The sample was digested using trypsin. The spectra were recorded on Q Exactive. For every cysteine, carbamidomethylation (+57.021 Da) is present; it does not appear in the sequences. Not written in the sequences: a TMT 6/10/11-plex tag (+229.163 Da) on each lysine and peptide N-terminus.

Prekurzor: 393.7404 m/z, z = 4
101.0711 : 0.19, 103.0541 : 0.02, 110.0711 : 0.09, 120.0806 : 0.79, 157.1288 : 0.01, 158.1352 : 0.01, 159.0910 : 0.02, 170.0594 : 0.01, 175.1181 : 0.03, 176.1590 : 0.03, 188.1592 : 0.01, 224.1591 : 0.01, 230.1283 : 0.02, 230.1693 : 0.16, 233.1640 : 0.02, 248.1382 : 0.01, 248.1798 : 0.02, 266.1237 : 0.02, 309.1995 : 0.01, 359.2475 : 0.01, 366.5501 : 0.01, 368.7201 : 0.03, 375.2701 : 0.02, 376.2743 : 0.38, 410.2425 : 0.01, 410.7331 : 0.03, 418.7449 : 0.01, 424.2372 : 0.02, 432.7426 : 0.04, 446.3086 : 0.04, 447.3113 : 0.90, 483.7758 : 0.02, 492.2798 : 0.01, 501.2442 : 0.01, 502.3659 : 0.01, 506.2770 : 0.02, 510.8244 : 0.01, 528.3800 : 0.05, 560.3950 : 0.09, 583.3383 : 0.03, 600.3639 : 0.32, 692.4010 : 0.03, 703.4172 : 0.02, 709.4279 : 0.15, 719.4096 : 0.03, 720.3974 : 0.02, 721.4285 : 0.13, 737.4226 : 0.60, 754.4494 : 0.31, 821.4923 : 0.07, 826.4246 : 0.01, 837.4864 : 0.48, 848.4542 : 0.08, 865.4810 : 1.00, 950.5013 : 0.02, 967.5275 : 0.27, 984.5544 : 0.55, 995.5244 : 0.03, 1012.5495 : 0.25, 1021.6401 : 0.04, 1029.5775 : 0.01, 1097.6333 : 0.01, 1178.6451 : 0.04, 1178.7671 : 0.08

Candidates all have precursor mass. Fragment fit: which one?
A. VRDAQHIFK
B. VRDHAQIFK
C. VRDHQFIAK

(C)

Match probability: 99%
Annotation:
376.2743,y1
447.3113,y2
224.1591,y2²⁺
560.3950,y3
600.3639,b3
737.4226,b4
865.4810,b5
1012.5495,b6
359.2475,y1-NH3
583.3383,b3-NH3
719.4096,b4-H2O
720.3974,b4-NH3
848.4542,b5-NH3
424.2372,b5-H2O²⁺
995.5244,b6-NH3
709.4279,a4
837.4864,a5
984.5544,a6
266.1237,internal HQ
101.0711,Q immonium
110.0711,H immonium
120.0806,F immonium
230.1693,cleaved tag